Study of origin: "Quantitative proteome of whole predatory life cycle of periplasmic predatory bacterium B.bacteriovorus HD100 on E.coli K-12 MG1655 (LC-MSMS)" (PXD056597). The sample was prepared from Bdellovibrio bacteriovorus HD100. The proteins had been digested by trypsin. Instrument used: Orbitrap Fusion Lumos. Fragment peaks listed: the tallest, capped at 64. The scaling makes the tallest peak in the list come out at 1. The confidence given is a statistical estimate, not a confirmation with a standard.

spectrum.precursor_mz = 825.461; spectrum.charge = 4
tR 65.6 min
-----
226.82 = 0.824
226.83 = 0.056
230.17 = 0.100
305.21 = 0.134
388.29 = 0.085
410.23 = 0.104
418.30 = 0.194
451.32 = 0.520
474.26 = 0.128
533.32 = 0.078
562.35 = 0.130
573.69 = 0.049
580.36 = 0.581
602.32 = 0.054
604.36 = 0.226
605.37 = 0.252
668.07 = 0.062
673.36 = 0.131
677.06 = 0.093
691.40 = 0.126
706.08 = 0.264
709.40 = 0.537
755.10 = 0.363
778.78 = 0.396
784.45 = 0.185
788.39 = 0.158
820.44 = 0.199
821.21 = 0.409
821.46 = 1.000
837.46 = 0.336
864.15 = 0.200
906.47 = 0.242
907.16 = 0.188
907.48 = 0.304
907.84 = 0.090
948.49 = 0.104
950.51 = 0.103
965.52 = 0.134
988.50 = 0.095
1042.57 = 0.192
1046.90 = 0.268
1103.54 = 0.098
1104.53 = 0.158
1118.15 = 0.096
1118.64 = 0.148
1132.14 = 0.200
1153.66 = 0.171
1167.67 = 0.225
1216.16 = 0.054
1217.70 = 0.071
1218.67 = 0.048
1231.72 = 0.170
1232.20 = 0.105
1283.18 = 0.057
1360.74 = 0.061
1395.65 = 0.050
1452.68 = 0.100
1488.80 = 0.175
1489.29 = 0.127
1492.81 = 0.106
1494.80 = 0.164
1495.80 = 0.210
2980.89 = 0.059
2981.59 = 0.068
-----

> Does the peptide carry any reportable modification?
Yes. What should be reported: a TMTpro tag on the N-terminus, a TMTpro tag on K6 and a TMTpro tag on K21.

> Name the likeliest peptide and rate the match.
- (+304.21)-LGSSQK(+304.21)PSRPVPWSFAQQEEK(+304.21), probability 0.99

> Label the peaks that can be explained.
451.32: y1, 580.36: y2, 709.40: y3, 837.46: y4, 965.52: y5, 418.30: b1, 562.35: b3, 605.37: b6++, 677.06: b13+++, 706.08: b14+++, 1132.14: b15++, 755.10: b15+++, 1167.67: b16++, 778.78: b16+++, 821.46: b17+++, 864.15: b18+++, 907.16: b19+++, 691.40: y3-H2O, 820.44: y4-NH3, 410.23: y4-H2O++, 948.49: y5-NH3, 474.26: y5-H2O++, 988.50: y14-NH3++, 1360.74: y18-NH3++, 821.21: prec-NH3++++, 305.21: tag ion

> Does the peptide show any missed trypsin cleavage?
No, none.

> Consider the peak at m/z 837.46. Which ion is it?
The ion y4 accounts for m/z 837.46: the last 4 residues (QEEK), charge 1+.